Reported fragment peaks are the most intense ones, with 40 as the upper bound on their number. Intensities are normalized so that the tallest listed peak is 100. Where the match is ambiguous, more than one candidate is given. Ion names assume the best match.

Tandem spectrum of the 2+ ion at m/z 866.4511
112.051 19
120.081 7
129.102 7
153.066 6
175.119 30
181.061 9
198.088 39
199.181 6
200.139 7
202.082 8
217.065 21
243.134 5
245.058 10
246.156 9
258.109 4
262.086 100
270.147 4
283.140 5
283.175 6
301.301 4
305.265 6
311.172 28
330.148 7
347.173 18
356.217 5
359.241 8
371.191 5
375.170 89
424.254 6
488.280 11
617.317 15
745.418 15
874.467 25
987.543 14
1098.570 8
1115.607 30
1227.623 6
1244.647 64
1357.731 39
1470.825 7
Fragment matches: 175.12 -> y1+, 198.09 -> b2-CH4SO+, 243.13 -> internal-IE, 245.06 -> b2-NH3+, 246.16 -> y2+, 258.11 -> internal-EQ, 262.09 -> b2+, 311.17 -> b3-CH4SO+, 347.17 -> a3+, 356.22 -> internal-IIE, 359.24 -> y3+, 371.19 -> internal-IEQ, 375.17 -> b3+, 424.25 -> b4-CH4SO+, 488.28 -> y4+, 617.32 -> y5+, 745.42 -> y6+, 874.47 -> y7+, 987.54 -> y8+, 1115.61 -> y9+, 1227.62 -> y10-NH3+, 1244.65 -> y10+, 1357.73 -> y11+, 1470.83 -> y12+
Rank 1: M(+15.99)NIIEQIEKEEIAR (confidence 0.99)
Modified residues: oxidation on M1; Chemical formula: C73H126N20O26S; Error: +0.2 ppm; Backbone bonds with an ion: 12 of 13; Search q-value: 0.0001; Protein match: Large ribosomal subunit protein bL19 (rplS, Q0KD78); Taxon: Cupriavidus necator; Neutral mass: 1730.888 Da; Order taken from the database: M1-N2

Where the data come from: Organism: Cupriavidus necator H16. Conditions of this sample: strain: Re2058/pCB113 (derived from H16); material: promoter pull-down eluate from crude protein extract; medium: mineral salts medium with canola oil and urea; treatment: promoter DNA pull-down. The sample was digested using trypsin. Mass spectrometer: Q Exactive HF. Charge deconvolution was applied to those fragments whose charge was readable.